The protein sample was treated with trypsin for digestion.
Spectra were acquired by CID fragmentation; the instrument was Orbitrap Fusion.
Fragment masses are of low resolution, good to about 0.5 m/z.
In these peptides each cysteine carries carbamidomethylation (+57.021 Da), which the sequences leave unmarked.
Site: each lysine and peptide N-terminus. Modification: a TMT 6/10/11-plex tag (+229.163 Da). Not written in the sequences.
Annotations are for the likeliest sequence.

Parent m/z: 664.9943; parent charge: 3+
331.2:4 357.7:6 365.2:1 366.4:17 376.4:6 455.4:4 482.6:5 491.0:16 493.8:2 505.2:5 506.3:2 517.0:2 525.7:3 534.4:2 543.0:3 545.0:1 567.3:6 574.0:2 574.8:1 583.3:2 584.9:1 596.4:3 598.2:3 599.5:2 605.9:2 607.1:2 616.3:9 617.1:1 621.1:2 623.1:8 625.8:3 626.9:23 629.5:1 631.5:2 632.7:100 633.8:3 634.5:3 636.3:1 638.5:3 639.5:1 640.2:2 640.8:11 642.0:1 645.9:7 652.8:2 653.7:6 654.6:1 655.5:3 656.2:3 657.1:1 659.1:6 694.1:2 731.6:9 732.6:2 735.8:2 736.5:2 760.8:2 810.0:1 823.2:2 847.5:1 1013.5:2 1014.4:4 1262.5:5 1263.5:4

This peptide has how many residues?
The peptide is 14 residues long.

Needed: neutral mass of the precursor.
Result 1991.961 Da; calc: (m/z − 1.00728) × 3.

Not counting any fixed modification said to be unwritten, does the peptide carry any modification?
Yes (phosphorylation on S9).

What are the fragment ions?
y1 376.4
y2 505.2
y3 634.5
y4 731.6
y4(2+) 366.4
y7(2+) 543.0
b1 331.2
b4 596.4
b7(2+) 455.4
b8(2+) 491.0
b10 1262.5
y3-H2O 616.3
y7-H3PO4(2+) 493.8
b12-H2O(2+) 735.8
parent-H3PO4(3+) 632.7
parent-H2O(3+) 659.1
y2+i 506.3
y3-H2O+i 617.1
y4+i 732.6
b10+i 1263.5

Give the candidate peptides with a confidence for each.
TPPAANQAS[Phospho]DPEEK, 0.99

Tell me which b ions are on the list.
b1, b4, b7, b8 and b10.

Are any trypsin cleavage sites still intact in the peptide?
No missed sites.

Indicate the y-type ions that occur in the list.
y1, y2, y3, y4 and y7.

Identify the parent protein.
Purkinje cell protein 4-like protein 1 (Pcp4l1, Q6W8Q3), residues 8 to 21.